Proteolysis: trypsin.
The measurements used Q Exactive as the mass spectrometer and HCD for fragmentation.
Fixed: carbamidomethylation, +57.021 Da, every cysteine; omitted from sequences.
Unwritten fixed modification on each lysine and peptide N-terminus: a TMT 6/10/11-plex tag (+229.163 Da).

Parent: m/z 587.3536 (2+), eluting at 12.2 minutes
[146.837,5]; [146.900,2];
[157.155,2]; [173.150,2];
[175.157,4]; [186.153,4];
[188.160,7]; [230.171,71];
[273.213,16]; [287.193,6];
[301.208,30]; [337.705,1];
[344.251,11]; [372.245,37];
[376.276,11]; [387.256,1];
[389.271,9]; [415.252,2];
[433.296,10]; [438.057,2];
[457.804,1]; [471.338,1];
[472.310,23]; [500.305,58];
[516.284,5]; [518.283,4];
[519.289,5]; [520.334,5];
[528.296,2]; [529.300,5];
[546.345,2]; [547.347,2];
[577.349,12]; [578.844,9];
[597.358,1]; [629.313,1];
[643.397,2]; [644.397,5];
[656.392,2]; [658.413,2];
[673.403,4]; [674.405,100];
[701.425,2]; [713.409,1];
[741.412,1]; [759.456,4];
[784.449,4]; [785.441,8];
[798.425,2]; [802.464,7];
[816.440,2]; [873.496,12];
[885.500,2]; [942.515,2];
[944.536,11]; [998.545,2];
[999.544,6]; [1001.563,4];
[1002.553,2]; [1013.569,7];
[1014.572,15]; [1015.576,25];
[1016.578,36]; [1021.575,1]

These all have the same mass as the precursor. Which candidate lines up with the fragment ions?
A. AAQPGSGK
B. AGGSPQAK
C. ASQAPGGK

AAQPGSGK, option A.

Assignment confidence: 99%
Peak identities: y5 674.405, whole tag 230.171, b3 500.305, b2 372.245, b1 301.208, a3 472.310, a1 273.213, y4 577.349, y7 873.496, a2 344.251, y1 376.276, y2 433.296, prec-NH3(2+) 578.844, y6-NH3 785.441, y6 802.464, y3 520.334, y6-H2O 784.449, y5-H2O 656.392, b7 798.425, b6 741.412, b4 597.358, y5(2+) 337.705